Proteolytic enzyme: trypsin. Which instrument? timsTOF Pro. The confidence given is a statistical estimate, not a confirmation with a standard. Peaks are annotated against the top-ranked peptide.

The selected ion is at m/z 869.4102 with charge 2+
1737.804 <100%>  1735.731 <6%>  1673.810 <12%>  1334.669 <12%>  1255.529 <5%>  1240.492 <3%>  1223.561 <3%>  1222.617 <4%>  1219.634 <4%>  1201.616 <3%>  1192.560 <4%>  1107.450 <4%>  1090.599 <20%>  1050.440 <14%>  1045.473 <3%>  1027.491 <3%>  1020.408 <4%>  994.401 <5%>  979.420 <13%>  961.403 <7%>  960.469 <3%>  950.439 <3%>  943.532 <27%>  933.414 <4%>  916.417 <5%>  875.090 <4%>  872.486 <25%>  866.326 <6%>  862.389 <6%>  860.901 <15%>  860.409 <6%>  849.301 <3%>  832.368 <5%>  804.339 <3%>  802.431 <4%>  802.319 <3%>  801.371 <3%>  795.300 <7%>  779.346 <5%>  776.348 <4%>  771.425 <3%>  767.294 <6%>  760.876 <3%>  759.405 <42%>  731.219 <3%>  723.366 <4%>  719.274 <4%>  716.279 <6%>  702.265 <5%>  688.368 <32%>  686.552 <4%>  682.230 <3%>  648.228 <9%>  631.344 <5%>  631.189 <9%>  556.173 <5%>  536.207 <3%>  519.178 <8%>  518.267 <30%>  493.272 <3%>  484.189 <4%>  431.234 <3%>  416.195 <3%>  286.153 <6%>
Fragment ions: 431.234 y(3) +QQR | 518.267 y(4) +S | 631.344 y(5) +I | 688.368 y(6) +G | 759.405 y(7) +A | 872.486 y(8) +L | 943.532 y(9) +A | 1090.599 y(10) +F | 1219.634 y(11) +E | 1334.669 y(12) +D | 519.178 b(5) | 648.228 b(6) +E | 795.300 b(7) +F | 866.326 b(8) +A | 979.420 b(9) +L | 1050.440 b(10) +A | 1107.450 b(11) +G | 286.153 y(2)-NH3 | 1201.616 y(11)-H2O | 723.366 y(13)-NH3^2+ | 631.189 b(6)-NH3 | 849.301 b(8)-NH3 | 961.403 b(9)-H2O | 767.294 a(7) | 860.409 p-H2O^2+ | 860.901 p-NH3^2+ | 1737.804 p
Best candidate: M[Oxidation]AGQDEFALAGISQQR
Confidence in the match: 99%
Modifications: oxidation on M1
Molecular formula: C72H116N22O26S
Calculated monoisotopic mass: 1736.8152 Da
Mass error: -5.4 ppm
Explained intensity: 73%
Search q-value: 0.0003
Neutral mass: 1736.806 Da